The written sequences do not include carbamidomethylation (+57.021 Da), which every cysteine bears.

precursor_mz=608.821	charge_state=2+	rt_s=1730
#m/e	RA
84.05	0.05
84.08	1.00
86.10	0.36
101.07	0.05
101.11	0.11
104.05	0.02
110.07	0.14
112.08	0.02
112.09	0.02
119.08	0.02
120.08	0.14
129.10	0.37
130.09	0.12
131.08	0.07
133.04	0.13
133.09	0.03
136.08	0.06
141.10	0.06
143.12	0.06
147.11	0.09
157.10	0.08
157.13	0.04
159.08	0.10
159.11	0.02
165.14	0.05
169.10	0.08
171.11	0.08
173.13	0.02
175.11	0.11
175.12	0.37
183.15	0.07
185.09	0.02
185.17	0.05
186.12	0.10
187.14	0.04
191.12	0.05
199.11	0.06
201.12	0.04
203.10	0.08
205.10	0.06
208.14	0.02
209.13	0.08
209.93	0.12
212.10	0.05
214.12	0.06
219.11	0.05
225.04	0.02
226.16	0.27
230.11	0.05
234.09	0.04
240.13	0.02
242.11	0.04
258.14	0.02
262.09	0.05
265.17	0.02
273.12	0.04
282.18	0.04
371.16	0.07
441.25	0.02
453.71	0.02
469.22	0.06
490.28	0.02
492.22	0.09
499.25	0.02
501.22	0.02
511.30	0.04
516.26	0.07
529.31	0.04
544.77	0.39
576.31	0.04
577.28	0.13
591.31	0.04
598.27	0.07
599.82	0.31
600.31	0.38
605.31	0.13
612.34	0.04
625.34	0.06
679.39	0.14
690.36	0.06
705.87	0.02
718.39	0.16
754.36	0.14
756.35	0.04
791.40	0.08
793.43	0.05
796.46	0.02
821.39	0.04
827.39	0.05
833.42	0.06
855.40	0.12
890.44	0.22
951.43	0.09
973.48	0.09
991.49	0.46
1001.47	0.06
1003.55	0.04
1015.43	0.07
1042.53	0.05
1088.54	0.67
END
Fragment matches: 84.08: K-NH3 immonium, 86.10: L/I immonium, 101.11: a_1, 104.05: M immonium, 112.09: R-NH3 immonium, 131.08: internal-TG-CO, 159.08: internal-TG, 171.11: internal-PT-CO, 175.12: y_1, 199.11: internal-PT, 208.14: b_2-H2O, 209.13: b_2-NH3, 226.16: b_2, 273.12: y_2-NH3, 371.16: internal-PTGD, 492.22: y_4, 499.25: b_5, 544.77: y_10^2+, 599.82: parent-H2O^2+, 600.31: parent-NH3^2+, 605.31: y_5, 612.34: b_6, 718.39: y_6, 796.46: b_8, 833.42: y_7, 890.44: y_8, 973.48: y_9-H2O, 991.49: y_9, 1042.53: b_10, 1088.54: y_10
First choice: KPTGDILAMDR
Estimated probability: 0.99
Modified residues: none
Monoisotopic mass: 1215.6282 Da
Share of listed intensity explained: 56%
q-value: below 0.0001
Protein: Fructose-bisphosphate aldolase, chromosomal (cbbAC, Q59100)
Residues: 206-216
Residues the ladder does not order: M9-D10

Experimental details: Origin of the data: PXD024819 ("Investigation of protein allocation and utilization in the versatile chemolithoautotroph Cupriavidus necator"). Species of origin: Cupriavidus necator H16. Conditions of this sample: strain: H16 (DSM 428); genome: GCA_000009285.2; material: whole cells; setting: chemostat steady state; medium: minimal medium, ammonium limitation (fructose carbon source); dilution rate: 0.25 per hour. Digestion was done with trypsin. Mass spectrometer Q Exactive HF, fragmentation HCD.